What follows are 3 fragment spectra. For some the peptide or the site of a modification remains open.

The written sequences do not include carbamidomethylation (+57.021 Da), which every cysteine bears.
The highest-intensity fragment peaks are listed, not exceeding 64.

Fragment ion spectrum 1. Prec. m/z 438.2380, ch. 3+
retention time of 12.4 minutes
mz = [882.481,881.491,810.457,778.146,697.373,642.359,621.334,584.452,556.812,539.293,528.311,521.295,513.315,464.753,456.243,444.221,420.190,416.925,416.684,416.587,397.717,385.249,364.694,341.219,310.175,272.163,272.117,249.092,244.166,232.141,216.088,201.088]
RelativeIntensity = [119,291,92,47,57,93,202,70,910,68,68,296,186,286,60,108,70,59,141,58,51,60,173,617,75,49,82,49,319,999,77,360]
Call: AEALK(lac)QRPDGR - medium
Peak annotations: 201.088 b2; 232.141 y2; 364.694 y6^2; 444.221 y4; 456.243 y7-NH3^2; 464.753 y7^2; 521.295 y8^2; 556.812 y9^2; 621.334 y10^2

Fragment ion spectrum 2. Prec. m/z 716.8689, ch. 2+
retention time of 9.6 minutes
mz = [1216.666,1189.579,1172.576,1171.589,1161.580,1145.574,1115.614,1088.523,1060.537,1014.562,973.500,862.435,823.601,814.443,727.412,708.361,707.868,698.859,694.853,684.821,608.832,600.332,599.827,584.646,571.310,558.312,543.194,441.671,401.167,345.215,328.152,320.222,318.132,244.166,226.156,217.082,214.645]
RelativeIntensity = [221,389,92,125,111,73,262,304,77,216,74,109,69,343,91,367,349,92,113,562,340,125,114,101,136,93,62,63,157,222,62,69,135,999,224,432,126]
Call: SETTK(lac)SRPETPK - medium
Peak annotations: 217.082 b2; 226.156 y2-H2O; 244.166 y2; 318.132 b3; 328.152 int PET; 345.215 y3; 401.167 b4-H2O; 558.312 y9^2; 571.310 y5; 599.827 y10-H2O^2; 600.332 y10-H2O^2 iso1; 608.832 y10^2; 707.868 prec-H2O^2; 708.361 prec-NH3^2; 727.412 y6; 814.443 y7; 862.435 b7; 1014.562 y8; 1060.537 a9; 1088.523 b9; 1115.614 y9; 1161.580 a10; 1189.579 b10; 1216.666 y10

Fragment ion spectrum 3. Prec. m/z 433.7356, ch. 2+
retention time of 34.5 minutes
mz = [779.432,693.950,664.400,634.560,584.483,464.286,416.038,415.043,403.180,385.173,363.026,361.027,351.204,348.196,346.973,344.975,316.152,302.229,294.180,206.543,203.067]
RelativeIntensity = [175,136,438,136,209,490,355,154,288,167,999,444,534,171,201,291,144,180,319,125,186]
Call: SDK(lac)LGFK - fairly high
Peak annotations: 203.067 b2; 294.180 y2; 316.152 int DK(lac); 351.204 y3; 385.173 b3-H2O; 403.180 b3; 464.286 y4; 664.400 y5; 779.432 y6

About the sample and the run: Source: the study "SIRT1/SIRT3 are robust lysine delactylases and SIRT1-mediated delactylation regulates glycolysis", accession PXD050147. The analysed material came from Homo sapiens. The study asks whether the sirtuins SIRT1 and SIRT3 remove lysine lactylation (Kla) and which proteins they target. Proteins from wild-type, SIRT1 knockout and SIRT3 knockout HepG2 cells were digested, and lactylated or acetylated peptides were enriched with pan-specific antibodies and quantified. The proteins were cleaved with trypsin. Acquired on Q Exactive HF with HCD.